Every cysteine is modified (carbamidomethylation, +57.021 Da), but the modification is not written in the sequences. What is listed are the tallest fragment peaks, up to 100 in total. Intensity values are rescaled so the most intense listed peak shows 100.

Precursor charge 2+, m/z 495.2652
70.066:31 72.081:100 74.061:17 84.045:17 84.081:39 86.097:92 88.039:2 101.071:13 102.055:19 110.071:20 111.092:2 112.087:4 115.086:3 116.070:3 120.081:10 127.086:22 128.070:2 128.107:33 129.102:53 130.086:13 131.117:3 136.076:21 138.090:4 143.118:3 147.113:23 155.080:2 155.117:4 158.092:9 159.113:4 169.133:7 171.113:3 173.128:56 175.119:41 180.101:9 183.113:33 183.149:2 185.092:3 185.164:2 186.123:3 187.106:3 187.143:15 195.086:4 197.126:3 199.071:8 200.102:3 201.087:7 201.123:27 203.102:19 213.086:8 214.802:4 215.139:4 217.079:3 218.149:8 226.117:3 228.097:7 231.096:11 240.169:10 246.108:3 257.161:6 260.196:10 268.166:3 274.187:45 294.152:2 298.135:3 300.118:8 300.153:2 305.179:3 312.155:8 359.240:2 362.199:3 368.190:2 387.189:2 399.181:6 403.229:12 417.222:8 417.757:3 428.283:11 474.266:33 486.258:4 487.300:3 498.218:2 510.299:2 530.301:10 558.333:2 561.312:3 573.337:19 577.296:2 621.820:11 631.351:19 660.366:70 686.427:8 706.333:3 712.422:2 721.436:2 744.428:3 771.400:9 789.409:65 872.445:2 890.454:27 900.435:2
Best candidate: VTESVAEVR
Conf.: high
Modified residues: none
Elemental formula: C41H72N12O16
Intensity explained: 53%
Protein match: Succinate--CoA ligase [ADP-forming] subunit beta, mitochondrial (DPMN_137874, A0A9D4G698)
Protein positions: 57-65
Species: Dreissena polymorpha
Residues the ladder does not order: none
Annotation:
Imm-V: 72.081
Imm-T: 74.061
Imm-E-18: 84.045
Imm-E: 102.055
Imm-R-17: 112.087
int VA-28: 143.118
y1-17: 158.092
int SV-28: 159.113
int VA: 171.113
a2: 173.128
y1: 175.119
b2-18: 183.113
int SV: 187.106
int ES-18: 199.071
int AE: 201.087
b2: 201.123
int TE-28: 203.102
int TE-18: 213.086
int ES: 217.079
int TE: 231.096
y2-17: 257.161
y2: 274.187
int VAE: 300.153
b3-18: 312.155
int ESVA: 387.189
y3: 403.229
y4: 474.266
precursor-18^2: 486.258
y5: 573.337
y6: 660.366
y7-18: 771.400
y7: 789.409
y8-18: 872.445
y8: 890.454

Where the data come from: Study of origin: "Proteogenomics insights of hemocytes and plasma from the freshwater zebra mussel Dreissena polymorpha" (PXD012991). The biological source of the sample is Dreissena polymorpha. Digestion: trypsin. These spectra were measured on Q Exactive.